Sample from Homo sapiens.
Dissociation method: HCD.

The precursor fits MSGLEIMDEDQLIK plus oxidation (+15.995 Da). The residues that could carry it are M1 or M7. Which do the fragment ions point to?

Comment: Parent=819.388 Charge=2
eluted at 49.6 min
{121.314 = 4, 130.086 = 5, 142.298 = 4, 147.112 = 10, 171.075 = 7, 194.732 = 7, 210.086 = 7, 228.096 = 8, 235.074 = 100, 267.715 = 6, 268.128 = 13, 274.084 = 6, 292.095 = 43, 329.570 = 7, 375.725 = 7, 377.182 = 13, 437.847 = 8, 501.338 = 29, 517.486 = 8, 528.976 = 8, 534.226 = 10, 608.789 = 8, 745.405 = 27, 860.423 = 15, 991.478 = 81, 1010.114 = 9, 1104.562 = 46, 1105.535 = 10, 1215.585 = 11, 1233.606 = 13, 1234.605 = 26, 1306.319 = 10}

Looking at b2 at 235.074, y8 at 991.478 and y9 at 1104.562, the match is with M1, not with M7. The position is M1, as in M(+15.99)SGLEIMDEDQLIK.

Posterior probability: 99%
Annotation: {"130.086": "y1-17", "147.112": "y1", "171.075": "b2-64", "228.096": "b3-64", "235.074": "b2", "274.084": "b3-18", "292.095": "b3", "501.338": "y4", "534.226": "b5", "608.789": "y10-17^2", "745.405": "y6", "860.423": "y7", "991.478": "y8", "1104.562": "y9", "1215.585": "y10-18", "1233.606": "y10"}